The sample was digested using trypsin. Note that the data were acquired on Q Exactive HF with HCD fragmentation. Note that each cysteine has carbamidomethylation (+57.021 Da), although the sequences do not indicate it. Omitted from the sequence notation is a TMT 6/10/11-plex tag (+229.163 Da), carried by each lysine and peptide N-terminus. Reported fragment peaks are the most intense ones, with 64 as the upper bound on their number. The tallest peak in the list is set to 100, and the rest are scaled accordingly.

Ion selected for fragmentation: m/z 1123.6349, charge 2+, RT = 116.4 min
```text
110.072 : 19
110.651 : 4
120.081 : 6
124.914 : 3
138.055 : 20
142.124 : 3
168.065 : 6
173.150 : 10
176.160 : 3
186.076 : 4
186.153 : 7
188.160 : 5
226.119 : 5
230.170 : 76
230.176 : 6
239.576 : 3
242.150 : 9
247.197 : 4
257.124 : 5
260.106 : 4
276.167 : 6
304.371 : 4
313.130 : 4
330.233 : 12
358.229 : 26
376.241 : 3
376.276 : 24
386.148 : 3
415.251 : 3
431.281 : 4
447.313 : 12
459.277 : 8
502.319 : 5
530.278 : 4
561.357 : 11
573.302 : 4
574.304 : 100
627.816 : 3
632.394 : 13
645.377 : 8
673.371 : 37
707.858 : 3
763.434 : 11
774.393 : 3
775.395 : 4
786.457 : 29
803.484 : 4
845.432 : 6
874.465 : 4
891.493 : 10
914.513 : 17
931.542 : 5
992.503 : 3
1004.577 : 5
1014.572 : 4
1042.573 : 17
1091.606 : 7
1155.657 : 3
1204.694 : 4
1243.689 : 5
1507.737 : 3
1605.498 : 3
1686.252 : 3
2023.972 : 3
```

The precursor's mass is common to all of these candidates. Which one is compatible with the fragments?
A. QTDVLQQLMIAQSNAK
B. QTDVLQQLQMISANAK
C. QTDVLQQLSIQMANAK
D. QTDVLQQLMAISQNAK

Choice C (QTDVLQQLSIQMANAK). For the b and y ions, the match counts are 13 for A, 14 for B, 17 for C and 13 for D.

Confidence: 99%
Peaks accounted for:
574.304 → b3
230.170 → whole tag
673.371 → b4
786.457 → b5
358.229 → b1
376.276 → y1
914.513 → b6
1042.573 → b7
632.394 → y4
447.313 → y2
330.233 → a1
763.434 → y5
561.357 → y3
891.493 → y6
242.150 → internal-LQ
459.277 → b2
645.377 → a4
1091.606 → y8
1004.577 → y7
257.124 → internal-QQ
874.465 → y6-NH3
1204.694 → y9
1014.572 → a7
260.106 → internal-QM
431.281 → a2
1155.657 → b8